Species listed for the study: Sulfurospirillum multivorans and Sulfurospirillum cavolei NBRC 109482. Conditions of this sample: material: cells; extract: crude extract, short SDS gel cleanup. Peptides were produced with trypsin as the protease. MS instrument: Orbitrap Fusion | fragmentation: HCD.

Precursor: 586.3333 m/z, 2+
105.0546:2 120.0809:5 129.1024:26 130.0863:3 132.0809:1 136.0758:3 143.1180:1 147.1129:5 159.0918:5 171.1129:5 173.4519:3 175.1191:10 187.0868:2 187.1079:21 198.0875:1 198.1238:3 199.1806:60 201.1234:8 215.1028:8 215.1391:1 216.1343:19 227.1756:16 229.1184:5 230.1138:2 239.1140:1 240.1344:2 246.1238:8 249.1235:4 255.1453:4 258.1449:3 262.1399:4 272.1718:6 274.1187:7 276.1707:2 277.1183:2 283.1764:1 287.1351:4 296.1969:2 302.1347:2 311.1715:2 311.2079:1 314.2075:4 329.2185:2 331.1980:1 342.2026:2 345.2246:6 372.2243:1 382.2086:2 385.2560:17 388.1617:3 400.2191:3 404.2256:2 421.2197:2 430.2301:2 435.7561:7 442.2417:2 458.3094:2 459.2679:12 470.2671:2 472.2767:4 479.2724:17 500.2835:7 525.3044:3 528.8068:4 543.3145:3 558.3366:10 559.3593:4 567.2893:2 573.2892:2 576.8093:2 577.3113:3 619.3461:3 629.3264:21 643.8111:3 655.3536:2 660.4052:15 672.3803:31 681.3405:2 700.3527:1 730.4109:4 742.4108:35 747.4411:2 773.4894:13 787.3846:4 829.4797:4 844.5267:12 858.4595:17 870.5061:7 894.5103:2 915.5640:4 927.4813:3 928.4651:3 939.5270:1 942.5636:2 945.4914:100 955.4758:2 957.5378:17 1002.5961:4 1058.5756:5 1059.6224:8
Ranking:
1. LISWNVNGIR (confidence 99%)
Calculated monoisotopic mass: 1170.6509 Da
Share of listed intensity explained: 45%
Backbone bonds with an ion: 8 of 9
Order not shown by the fragments: G8-I9
Interpreted peaks: internal GI-CO = 143.1180, Imm-W = 159.0918, internal GI = 171.1129, y1 = 175.1191, a2 = 199.1806, internal IS = 201.1234, b2 = 227.1756, internal SW-CO = 246.1238, internal SW = 274.1187, b3-H2O = 296.1969, b3 = 314.2075, y3 = 345.2246, internal SWN = 388.1617, y7-NH3++ = 421.2197, y4-NH3 = 442.2417, y4 = 459.2679, b4 = 500.2835, y5 = 558.3366, y6-NH3 = 655.3536, y6 = 672.3803, y7 = 858.4595, y8-H2O = 927.4813, y8-NH3 = 928.4651, y8 = 945.4914, y9 = 1058.5756